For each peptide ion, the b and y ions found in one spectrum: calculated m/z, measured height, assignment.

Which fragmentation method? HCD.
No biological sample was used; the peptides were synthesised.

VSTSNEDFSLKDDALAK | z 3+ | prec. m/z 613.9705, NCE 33
1465.72,4 (y13)
1351.67,9 (y12)
1222.63,20 (y11)
1208.58,4 (b11)
1107.60,19 (y10)
960.54,32 (y9)
873.50,18 (y8)
870.92,90 (y16^2)
847.40,3 (b16^2)
827.40,85 (y15^2)
776.88,100 (y14^2)
760.42,27 (y7)
733.36,69 (y13^2)
676.34,32 (y12^2)
632.33,36 (y6)
611.82,25 (y11^2)
554.31,32 (y10^2)
517.30,17 (y5)
480.77,7 (y9^2)
437.26,4 (y8^2)
402.27,32 (y4)
380.71,3 (y7^2)
331.23,16 (y3)
259.15,3 (y5^2)
218.15,71 (y2)
187.11,60 (b2)
147.11,63 (y1)

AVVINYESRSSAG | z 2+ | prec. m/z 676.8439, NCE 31
1206.61,2 (b11)
1182.57,25 (y11)
1119.58,2 (b10)
1083.51,57 (y10)
1032.55,3 (b9)
970.42,100 (y9)
856.38,45 (y8)
693.32,34 (y7)
660.37,3 (b6)
591.79,2 (y11^2)
564.27,22 (y6)
542.26,3 (y10^2)
516.78,2 (b9^2)
497.31,2 (b5)
485.71,2 (y9^2)
477.24,4 (y5)
383.27,9 (b4)
321.14,2 (y4)
270.18,80 (b3)
234.11,1 (y3)
171.11,70 (b2)
147.08,6 (y2)

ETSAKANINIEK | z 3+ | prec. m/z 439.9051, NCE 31
929.54,9 (y8)
801.45,50 (y7)
730.41,21 (y6)
702.34,2 (b7)
616.37,26 (y5)
594.83,17 (y11^2)
544.31,100 (y10^2)
503.28,87 (y4)
500.79,35 (y9^2)
465.27,52 (y8^2)
408.22,3 (b8^2)
389.24,47 (y3)
308.69,5 (y5^2)
276.16,55 (y2)
231.10,7 (b2)
195.12,2 (y3^2)
147.11,58 (y1)

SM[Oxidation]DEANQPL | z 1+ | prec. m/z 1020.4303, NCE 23
889.34,3 (b8)
792.28,100 (b7)
786.36,2 (y7)
671.34,1 (y6)
664.22,12 (b6)
550.18,6 (b5)
542.29,3 (y5)
479.14,4 (b4)
471.26,6 (y4)
357.21,5 (y3)
229.15,3 (y2)

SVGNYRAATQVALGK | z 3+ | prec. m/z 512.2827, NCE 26
724.40,2 (y14^2)
674.87,100 (y13^2)
666.36,4 (b13^2)
646.36,4 (y12^2)
589.34,3 (y11^2)
487.32,2 (y5)
388.26,3 (y4)
317.22,3 (y3)
204.13,4 (y2)
187.11,17 (b2)
159.11,61 (y3^2)
147.11,1 (y1)

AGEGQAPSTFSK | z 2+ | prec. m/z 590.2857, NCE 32
1108.53,2 (y11)
1051.51,2 (y10)
922.46,34 (y9)
865.44,7 (y8)
737.38,58 (y7)
666.35,100 (y6)
569.29,8 (y5)
514.23,6 (b6)
482.26,8 (y4)
443.19,7 (b5)
381.21,11 (y3)
333.68,7 (y6^2)
315.13,12 (b4)
258.11,15 (b3)
234.14,13 (y2)
147.11,4 (y1)
129.07,23 (b2)